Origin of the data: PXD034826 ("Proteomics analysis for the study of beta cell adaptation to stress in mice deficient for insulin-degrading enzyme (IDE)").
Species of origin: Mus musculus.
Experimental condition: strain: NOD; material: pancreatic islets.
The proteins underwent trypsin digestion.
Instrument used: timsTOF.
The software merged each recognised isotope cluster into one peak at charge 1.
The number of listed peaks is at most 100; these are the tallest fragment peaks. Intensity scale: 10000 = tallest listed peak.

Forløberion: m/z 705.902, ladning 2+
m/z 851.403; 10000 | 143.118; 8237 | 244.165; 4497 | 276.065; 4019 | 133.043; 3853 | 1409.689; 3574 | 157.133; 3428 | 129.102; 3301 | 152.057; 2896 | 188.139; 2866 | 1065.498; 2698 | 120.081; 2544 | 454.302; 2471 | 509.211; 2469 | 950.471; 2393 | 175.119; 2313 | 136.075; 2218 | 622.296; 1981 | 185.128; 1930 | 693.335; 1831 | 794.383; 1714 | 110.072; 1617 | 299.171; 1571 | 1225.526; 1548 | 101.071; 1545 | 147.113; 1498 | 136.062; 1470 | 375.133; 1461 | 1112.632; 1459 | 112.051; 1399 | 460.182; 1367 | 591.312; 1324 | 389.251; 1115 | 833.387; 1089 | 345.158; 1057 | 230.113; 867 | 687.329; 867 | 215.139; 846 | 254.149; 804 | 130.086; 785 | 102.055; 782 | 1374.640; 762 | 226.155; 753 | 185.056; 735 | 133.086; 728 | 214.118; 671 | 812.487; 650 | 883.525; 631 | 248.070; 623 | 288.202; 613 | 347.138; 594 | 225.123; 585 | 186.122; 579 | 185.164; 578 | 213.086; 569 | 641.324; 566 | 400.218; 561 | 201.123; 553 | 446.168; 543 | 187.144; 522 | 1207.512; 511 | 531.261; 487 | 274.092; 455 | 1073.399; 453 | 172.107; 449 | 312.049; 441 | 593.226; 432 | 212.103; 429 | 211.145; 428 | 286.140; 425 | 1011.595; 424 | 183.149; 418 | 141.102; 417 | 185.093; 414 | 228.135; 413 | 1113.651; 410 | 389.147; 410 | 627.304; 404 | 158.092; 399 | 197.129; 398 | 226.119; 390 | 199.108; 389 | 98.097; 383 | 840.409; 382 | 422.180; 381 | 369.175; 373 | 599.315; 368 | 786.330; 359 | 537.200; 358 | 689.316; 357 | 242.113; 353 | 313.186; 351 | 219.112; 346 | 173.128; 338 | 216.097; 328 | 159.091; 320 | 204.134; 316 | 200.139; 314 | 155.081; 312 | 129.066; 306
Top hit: (+57.02)-LQTQASATVPIPK
Match confidence: 75%
Close rivals: another sequence or form - 25%
Measured neutral mass: 1409.789 Da
Peak annotations:
147.113: y1
244.165: y2
454.302: y4
812.487: y8
883.525: y9
1112.632: y11
299.171: b2
400.218: b3
599.315: b5
129.102: y1-H2O
130.086: y1-NH3
226.155: y2-H2O
143.118: a1
101.071: immonium Q